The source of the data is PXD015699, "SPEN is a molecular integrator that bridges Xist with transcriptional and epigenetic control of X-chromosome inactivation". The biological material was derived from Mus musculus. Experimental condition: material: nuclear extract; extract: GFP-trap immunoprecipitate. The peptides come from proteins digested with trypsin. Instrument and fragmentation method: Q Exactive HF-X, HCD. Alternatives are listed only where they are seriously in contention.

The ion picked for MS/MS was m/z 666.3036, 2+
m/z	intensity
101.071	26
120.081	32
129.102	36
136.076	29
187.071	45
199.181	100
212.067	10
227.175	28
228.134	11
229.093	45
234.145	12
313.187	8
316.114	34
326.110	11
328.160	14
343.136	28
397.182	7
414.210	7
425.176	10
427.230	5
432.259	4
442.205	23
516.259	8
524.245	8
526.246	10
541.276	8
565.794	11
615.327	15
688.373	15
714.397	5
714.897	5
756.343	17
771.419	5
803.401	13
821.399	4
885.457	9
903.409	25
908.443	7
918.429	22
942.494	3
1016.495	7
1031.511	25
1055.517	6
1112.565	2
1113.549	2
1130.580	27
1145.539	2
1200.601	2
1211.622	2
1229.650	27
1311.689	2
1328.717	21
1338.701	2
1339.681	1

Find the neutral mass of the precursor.
A neutral mass of 1330.593 Da follows from (m/z − 1.00728) × 2.

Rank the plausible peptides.
1) ADELFTEYESK	confident, 99%

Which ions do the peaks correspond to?
120.081 is imm. F | 129.102 is y1-H2O | 136.076 is imm. Y | 187.071 is b2 | 234.145 is y2 | 316.114 is b3 | 526.246 is y4 | 756.343 is y6 | 903.409 is y7 | 1016.495 is y8 | 1145.539 is y9